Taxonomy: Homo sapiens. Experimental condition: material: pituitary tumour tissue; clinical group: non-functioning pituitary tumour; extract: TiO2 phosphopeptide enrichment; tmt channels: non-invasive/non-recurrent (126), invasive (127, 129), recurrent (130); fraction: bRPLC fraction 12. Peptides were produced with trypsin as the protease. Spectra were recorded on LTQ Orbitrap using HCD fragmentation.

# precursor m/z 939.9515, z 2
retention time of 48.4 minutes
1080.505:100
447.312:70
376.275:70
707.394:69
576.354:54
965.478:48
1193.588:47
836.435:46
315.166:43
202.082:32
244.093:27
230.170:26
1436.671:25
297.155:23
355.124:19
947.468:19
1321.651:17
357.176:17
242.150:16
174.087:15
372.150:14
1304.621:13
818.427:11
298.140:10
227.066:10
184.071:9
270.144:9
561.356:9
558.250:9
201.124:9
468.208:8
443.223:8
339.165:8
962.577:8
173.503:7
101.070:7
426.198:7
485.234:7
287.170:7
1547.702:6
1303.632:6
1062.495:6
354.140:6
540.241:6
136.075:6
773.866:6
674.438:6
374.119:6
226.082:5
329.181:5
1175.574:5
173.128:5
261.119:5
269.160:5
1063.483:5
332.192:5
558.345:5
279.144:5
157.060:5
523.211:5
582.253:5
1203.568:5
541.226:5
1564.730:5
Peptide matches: {"NSLQDQLDEEMEAK[+229.1629]": "99%"}
Mods: a TMT 6/10/11-plex tag on K14
Molecular formula: C74[13C]4H128N19[15N]O31S
Precursor error: +0.3 ppm
Bonds covered: 12 of 13
Species: Homo sapiens
Measured neutral mass: 1877.888 Da
Order taken from the database: N1-S2
Fragment ions:
ion	m/z
y1 +K[+229.1629]	376.275
y2 +A	447.312
y3 +E	576.354
y4 +M	707.394
y5 +E	836.435
y6 +E	965.478
y7 +D	1080.505
y8 +L	1193.588
y9 +Q	1321.651
y10 +D	1436.671
y11 +Q	1564.730
b2 +NS	202.082
b3 +L	315.166
b4 +Q	443.223
b5 +D	558.250
y3-18	558.345
y5-18	818.427
y6-18	947.468
y7-18	1062.495
y7-17	1063.483
y8-18	1175.574
y9-18	1303.632
y9-17	1304.621
y11-17	1547.702
y11-18^2+	773.866
b2-18	184.071
b3-18	297.155
b3-17	298.140
b4-17	426.198
b5-18	540.241
b5-17	541.226
a2	174.087
a3	287.170
int SL-28	173.128
int SL	201.124
int LQ	242.150
int QD	244.093
int SLQ	329.181
int LQD	357.176
int QDQ	372.150
int DEE	374.119
int LQDQ	485.234
Imm-Q	101.070
tag ion	230.170